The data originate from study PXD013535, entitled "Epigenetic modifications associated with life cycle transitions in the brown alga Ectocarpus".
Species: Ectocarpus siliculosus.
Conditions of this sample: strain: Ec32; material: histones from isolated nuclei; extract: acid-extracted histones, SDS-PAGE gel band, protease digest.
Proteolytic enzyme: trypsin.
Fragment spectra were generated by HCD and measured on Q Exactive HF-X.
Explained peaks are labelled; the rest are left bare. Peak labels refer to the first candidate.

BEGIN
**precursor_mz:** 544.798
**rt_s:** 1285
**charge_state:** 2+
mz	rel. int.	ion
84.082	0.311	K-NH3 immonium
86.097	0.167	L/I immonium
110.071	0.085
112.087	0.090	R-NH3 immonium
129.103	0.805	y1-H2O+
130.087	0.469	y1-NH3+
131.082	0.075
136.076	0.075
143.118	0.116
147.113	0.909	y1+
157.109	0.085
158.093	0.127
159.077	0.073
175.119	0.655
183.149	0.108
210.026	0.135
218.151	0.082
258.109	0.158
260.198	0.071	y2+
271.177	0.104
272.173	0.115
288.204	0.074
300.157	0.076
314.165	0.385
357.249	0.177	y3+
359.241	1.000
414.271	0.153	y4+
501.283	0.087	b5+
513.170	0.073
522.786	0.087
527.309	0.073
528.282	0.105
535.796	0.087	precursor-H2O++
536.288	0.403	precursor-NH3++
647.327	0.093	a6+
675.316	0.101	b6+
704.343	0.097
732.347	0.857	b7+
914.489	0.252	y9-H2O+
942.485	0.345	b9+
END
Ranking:
#1 RAATTC[Propionamide]GPLK (0.90)
PTMs: propionamide on C6
Molecular formula: C45H81N15O14S
Monoisotopic mass: 1087.5808 Da
Explained intensity: 58%
Cleavages seen: 5 of 9
Taxon: Ectocarpus siliculosus
Measured neutral mass: 1087.581 Da
Order taken from the database: R1-T5